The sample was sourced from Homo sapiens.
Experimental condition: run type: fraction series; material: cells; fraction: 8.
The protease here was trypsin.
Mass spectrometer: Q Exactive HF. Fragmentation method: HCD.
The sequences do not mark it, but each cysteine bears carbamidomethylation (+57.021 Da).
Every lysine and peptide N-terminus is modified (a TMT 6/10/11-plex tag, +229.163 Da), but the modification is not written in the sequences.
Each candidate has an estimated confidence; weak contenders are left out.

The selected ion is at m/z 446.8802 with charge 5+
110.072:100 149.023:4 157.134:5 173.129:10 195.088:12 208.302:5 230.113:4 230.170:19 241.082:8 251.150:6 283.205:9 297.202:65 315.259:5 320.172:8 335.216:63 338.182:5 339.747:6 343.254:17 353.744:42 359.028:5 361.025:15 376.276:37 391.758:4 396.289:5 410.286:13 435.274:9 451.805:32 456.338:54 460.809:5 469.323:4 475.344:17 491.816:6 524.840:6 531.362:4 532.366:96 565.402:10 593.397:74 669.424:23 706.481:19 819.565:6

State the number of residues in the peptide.
It has 16 residues.

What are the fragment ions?
110.072: immonium H | 195.088: internal HG | 230.113: internal TQ | 230.170: cleaved tag | 251.150: internal LH | 297.202: b3^2+ | 315.259: a1 | 320.172: internal SIH-H2O | 335.216: y4^2+ | 338.182: internal SIH | 343.254: b1 | 353.744: b4^2+ | 376.276: y1 | 391.758: y5^2+ | 410.286: b5^2+ | 435.274: y6^2+ | 451.805: b6-H2O^2+ | 456.338: b2 | 460.809: b6^2+ | 475.344: y2 | 491.816: y7^2+ | 524.840: b7^2+ | 532.366: y3 | 565.402: a3 | 593.397: b3 | 669.424: y4 | 706.481: b4 | 819.565: b5

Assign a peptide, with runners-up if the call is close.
{"ILHLLTQEALSIHGVK": 0.99}

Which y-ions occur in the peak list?
y1, y2, y3, y4, y5, y6 and y7.

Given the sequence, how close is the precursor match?
Theory gives m/z 446.8796; the error is then +1.4 ppm.

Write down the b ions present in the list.
b1, b2, b3, b4, b5, b6 and b7.